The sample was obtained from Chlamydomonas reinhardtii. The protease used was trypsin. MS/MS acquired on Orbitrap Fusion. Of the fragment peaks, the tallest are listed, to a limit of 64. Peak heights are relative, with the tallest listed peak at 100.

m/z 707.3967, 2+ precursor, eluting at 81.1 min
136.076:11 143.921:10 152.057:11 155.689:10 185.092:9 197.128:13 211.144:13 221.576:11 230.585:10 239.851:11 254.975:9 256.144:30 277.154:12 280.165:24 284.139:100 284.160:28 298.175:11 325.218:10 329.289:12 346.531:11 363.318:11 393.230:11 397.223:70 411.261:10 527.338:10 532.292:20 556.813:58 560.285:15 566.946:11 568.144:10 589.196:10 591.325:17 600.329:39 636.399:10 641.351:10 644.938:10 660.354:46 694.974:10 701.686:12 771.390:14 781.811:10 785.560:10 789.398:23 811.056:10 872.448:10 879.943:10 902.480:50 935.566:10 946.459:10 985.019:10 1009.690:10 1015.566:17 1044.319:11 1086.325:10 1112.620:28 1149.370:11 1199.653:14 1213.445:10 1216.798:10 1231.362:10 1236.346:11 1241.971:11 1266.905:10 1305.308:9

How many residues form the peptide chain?
It has 13 residues.

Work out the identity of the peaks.
* 660.354 = y6
* 789.398 = y7 +E
* 902.480 = y8 +L
* 1015.566 = y9 +L
* 1112.620 = y10 +P
* 556.813 = y10++
* 1199.653 = y11 +S
* 600.329 = y11++
* 771.390 = y7-H2O
* 591.325 = y11-H2O++
* 197.128 = b2-H2O
* 284.160 = b3-H2O
* 280.165 = int(SPL-H2O)
* 298.175 = int(SPL)
* 411.261 = int(SPLL)

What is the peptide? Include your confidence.
ITSPLLEPSSIEK [0.99]

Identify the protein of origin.
Proteasome subunit alpha type (CHLRE_17g724350v5, A8J6K9), residues 54 to 66.

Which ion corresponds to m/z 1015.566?
The peak at m/z 1015.566 comes from y9, that is, the last 9 residues (LLEPSSIEK), charge 1+.